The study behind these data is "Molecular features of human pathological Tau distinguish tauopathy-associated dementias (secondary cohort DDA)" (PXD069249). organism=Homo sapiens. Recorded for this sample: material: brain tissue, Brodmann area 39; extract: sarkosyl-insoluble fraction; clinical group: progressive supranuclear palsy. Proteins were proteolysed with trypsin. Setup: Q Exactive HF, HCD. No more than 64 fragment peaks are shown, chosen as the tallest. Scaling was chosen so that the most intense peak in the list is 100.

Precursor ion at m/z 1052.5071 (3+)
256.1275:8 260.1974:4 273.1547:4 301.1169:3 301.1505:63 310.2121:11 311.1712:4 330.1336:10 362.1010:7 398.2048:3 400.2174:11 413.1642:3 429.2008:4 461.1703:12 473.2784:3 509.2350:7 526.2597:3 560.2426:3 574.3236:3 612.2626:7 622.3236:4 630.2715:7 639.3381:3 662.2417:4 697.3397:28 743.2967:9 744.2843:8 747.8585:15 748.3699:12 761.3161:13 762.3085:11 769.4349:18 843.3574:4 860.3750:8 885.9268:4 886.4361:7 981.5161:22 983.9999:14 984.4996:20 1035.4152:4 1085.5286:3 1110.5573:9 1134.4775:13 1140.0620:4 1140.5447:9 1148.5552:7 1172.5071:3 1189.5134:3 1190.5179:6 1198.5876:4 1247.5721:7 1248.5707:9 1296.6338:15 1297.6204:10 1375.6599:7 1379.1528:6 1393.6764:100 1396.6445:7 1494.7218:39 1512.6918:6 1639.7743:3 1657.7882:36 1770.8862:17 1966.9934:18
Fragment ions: 260.1974 = y2; 769.4349 = y6; 981.5161 = y8; 1110.5573 = y9; 1296.6338 = y11; 1393.6764 = y12; 697.3397 = y12²⁺; 1494.7218 = y13; 747.8585 = y13²⁺; 1657.7882 = y14; 1770.8862 = y15; 1966.9934 = y17; 983.9999 = y17²⁺; 1148.5552 = y20²⁺; 301.1505 = b3; 400.2174 = b4; 630.2715 = b6; 761.3161 = b7; 860.3750 = b8; 1189.5134 = b11; 1375.6599 = y12-H2O; 1639.7743 = y14-H2O; 1140.0620 = y20-NH3²⁺; 612.2626 = b6-H2O; 743.2967 = b7-H2O; 744.2843 = b7-NH3; 843.3574 = b8-NH3; 273.1547 = a3; 256.1275 = internal TPG; 310.2121 = internal PVL; 311.1712 = internal NPV; 362.1010 = internal DDM; 398.2048 = internal SNPV; 413.1642 = internal PGEE; 461.1703 = internal VDDM; 473.2784 = internal PVLY; 574.3236 = internal PVLYT; 984.4996 = y17²⁺ isotope
Top candidate: SNVVDDMVQSNPVLYTPGEEPDHC[+71.0371]VVIK
Match confidence: 99%
Theoretical neutral mass: 3154.4951 Da
Precursor error: +1.4 ppm
Explained intensity: 78%
Backbone bonds with an ion: 15 of 27
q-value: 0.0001
Source protein: Inositol-3-phosphate synthase 1 (ISYNA1, Q9NPH2)
Species: Homo sapiens
Measured neutral mass: 3154.499 Da